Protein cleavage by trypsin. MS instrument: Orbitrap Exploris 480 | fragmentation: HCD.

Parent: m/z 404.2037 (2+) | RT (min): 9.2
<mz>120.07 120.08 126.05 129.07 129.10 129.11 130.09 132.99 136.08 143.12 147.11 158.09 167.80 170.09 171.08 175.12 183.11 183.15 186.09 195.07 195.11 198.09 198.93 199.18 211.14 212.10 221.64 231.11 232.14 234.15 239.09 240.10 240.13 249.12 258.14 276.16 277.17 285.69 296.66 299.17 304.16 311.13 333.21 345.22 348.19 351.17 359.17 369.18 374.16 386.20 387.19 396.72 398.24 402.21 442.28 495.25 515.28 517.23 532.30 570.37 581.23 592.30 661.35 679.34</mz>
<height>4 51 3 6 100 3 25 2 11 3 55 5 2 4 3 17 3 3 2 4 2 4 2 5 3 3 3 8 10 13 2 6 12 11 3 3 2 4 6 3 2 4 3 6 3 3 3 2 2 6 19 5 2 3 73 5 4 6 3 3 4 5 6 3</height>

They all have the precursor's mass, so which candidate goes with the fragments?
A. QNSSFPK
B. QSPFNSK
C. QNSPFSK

Choose B, QSPFNSK. b and y ions with a match: 2 for A, 7 for B and 3 for C.

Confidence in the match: 99%
Fragment matches: y1-H2O at 129.10, y1 at 147.11, imm(F) at 120.08, y1-NH3 at 130.09, y2 at 234.15, y5 2+ at 296.66, y5 at 592.30, y4 at 495.25, b2-H2O at 198.09, y3 at 348.19, y6 at 679.34